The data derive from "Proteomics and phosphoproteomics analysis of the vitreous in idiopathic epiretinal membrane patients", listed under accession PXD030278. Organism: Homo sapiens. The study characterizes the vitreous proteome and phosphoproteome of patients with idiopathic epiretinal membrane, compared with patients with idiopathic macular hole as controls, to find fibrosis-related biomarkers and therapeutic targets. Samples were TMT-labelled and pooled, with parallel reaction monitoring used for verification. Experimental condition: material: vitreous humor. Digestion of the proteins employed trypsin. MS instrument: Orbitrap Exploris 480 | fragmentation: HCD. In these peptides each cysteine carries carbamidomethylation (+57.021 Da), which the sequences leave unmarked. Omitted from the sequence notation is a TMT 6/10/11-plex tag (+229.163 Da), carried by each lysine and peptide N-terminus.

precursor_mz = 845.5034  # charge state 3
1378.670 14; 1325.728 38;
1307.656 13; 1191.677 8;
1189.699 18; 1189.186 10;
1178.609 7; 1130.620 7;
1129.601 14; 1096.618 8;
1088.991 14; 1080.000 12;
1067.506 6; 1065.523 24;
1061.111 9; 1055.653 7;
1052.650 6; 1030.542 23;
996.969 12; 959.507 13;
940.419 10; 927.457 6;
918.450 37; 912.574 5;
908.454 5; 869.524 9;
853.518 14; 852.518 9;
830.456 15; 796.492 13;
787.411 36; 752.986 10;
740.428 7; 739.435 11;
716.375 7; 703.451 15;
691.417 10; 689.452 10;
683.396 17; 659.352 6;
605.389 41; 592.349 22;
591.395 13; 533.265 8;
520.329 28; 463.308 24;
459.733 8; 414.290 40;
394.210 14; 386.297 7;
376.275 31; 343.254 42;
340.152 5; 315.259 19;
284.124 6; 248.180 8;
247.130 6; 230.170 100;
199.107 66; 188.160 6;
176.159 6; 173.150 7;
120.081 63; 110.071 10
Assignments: 376.275 is y1; 463.308 is y2; 520.329 is y3; 683.396 is y4; 830.456 is y5; 959.507 is y6; 1030.542 is y7; 1129.601 is y8; 1325.728 is y10; 1061.111 is y15^2; 1096.618 is y16^2; 343.254 is b1; 414.290 is b2; 739.435 is b5; 852.518 is b6; 605.389 is b7^2; 703.451 is b9^2; 752.986 is b10^2; 315.259 is a1; 386.297 is a2; 796.492 is internal PNNLK; 120.081 is imm. F; 230.170 is whole tag
Proposed peptide: LAPNNLKPVVAEFYGSK
Probability correct: 0.99
Alternative assignments: none
Calculated monoisotopic mass: 2533.4877 Da
Precursor mass error: +0.3 ppm
Backbone bonds with an ion: 13 of 16
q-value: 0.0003
Protein match: Serotransferrin (TF, P02787)
Position in protein: 91-107
Termini: one end was not made by the enzyme